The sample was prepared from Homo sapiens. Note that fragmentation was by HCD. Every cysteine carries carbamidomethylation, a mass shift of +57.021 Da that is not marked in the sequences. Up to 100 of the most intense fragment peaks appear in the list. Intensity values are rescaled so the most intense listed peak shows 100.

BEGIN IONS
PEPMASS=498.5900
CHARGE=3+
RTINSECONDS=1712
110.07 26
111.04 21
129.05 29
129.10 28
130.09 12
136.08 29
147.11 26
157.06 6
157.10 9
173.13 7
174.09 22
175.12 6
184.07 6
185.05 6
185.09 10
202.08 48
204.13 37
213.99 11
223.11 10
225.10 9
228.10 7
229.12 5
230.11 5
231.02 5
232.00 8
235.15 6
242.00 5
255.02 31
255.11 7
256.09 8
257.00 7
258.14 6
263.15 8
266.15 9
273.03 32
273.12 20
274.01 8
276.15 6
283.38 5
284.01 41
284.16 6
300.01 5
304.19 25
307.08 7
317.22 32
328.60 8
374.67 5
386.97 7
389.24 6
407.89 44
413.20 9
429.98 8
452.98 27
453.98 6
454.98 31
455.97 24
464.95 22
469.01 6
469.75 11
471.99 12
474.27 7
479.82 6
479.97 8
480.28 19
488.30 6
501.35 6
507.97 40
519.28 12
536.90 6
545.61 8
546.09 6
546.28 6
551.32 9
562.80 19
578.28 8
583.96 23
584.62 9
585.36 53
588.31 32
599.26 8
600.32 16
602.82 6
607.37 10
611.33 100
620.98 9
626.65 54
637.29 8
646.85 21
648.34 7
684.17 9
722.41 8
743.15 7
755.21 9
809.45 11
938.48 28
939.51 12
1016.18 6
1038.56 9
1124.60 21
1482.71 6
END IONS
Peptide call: NSAPSVESHPVLEK
P(correct): 0.99
Close rivals: none found
Modified residues: none | Chemical formula: C64H104N18O23 | Precursor mass error: -2.7 ppm | Matched intensity: 39% | Backbone bonds with an ion: 12 of 13 | Source protein: YTH domain-containing family protein 1 (YTHDF1, Q9BYJ9) | Location: 357-370 | Precursor neutral mass: 1492.748 Da
Interpreted peaks: [(147.11, "y1"), (276.15, "y2"), (389.24, "y3"), (488.30, "y4"), (585.36, "y5"), (722.41, "y6"), (809.45, "y7"), (938.48, "y8"), (469.75, "y8^2"), (519.28, "y9^2"), (1124.60, "y10"), (562.80, "y10^2"), (611.33, "y11^2"), (407.89, "y11^3"), (646.85, "y12^2"), (202.08, "b2"), (273.12, "b3"), (129.10, "y1-18"), (130.09, "y1-17"), (258.14, "y2-18"), (602.82, "y11-17^2"), (184.07, "b2-18"), (185.05, "b2-17"), (255.11, "b3-18"), (256.09, "b3-17"), (174.09, "a2"), (266.15, "int PSV-18"), (284.16, "int PSV"), (413.20, "int PSVE"), (637.29, "int PSVESH"), (110.07, "imm H")]